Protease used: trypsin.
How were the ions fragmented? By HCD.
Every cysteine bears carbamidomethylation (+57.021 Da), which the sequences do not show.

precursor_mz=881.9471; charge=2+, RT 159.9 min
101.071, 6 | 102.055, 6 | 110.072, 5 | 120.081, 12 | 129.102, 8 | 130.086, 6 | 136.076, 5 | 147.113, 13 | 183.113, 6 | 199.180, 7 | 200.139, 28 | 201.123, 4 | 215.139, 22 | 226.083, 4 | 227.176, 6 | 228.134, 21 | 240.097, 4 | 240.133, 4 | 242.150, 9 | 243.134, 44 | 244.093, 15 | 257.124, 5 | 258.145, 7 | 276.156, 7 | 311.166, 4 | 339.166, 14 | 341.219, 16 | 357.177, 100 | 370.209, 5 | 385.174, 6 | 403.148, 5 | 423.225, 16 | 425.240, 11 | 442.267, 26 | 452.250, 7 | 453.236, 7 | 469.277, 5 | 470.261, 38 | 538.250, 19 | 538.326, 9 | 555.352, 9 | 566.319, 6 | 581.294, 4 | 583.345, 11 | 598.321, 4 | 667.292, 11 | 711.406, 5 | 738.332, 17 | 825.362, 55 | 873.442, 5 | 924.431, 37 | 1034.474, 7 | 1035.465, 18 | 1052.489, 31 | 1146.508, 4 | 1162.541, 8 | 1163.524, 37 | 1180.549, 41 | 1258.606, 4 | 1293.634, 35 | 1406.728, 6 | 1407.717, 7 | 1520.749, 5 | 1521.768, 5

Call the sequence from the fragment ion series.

The precursor ion (m/z 881.9471, charge 2+) has a neutral mass of 1761.880 Da.

y ions: C-terminus first, starting mass water plus a proton (19.018):
y1 147.113: +128.095 = K
y2 276.156: +129.043 = E
y3 423.225: +147.069 = F
y4 538.250: +115.025 = D
y5 667.292: +129.042 = E
y6 738.332: +71.040 = A
y7 825.362: +87.030 = S
y8 924.431: +99.069 = V
y9 1052.489: +128.058 = Q
y10 1180.549: +128.060 = Q
y11 1293.634: +113.085 = L/I
y12 1406.728: +113.094 = L/I
Delta mass, final y ion to intact peptide (MH+): 356.16 = residues not identified by this step

For the b series, read from the N-terminus and start from a proton (1.007):
b2 243.134: +242.127 = a gap, perhaps E + L/I, or K + N
b3 357.177: +114.043 = N
b4 470.261: +113.084 = L/I
b5 583.345: +113.084 = L/I
b6 711.406: +128.061 = Q

That gives <242.127>NLLQQVSAEDFEK; these steps do not settle the rest. L stands for leucine or isoleucine, which have the same mass.

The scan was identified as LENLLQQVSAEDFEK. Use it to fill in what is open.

The gap of 242.127 is LE, calculated 242.127.
Total: 1761.878 Da calculated, 1761.880 Da from the precursor.

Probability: 0.99
Identified fragments:
m/z 147.113: y1
m/z 276.156: y2
m/z 423.225: y3
m/z 538.250: y4
m/z 667.292: y5
m/z 738.332: y6
m/z 825.362: y7
m/z 924.431: y8
m/z 1052.489: y9
m/z 1180.549: y10
m/z 1293.634: y11
m/z 1406.728: y12
m/z 1520.749: y13
m/z 243.134: b2
m/z 357.177: b3
m/z 470.261: b4
m/z 583.345: b5
m/z 711.406: b6
m/z 129.102: y1-H2O
m/z 130.086: y1-NH3
m/z 258.145: y2-H2O
m/z 1034.474: y9-H2O
m/z 1035.465: y9-NH3
m/z 1162.541: y10-H2O
m/z 1163.524: y10-NH3
m/z 339.166: b3-H2O
m/z 452.250: b4-H2O
m/z 453.236: b4-NH3
m/z 566.319: b5-NH3
m/z 215.139: a2
m/z 442.267: a4
m/z 555.352: a5
m/z 873.442: parent-NH3++
m/z 199.180: internal-LL-CO
m/z 200.139: internal-NL-CO
m/z 226.083: internal-EN-H2O
m/z 227.176: internal-LL
m/z 228.134: internal-NL
m/z 242.150: internal-LQ
m/z 244.093: internal-EN
m/z 257.124: internal-QQ
m/z 341.219: internal-NLL
m/z 370.209: internal-LQQ
m/z 403.148: internal-SAED
m/z 469.277: internal-NLLQ
m/z 101.071: imm(Q)
m/z 102.055: imm(E)
m/z 120.081: imm(F)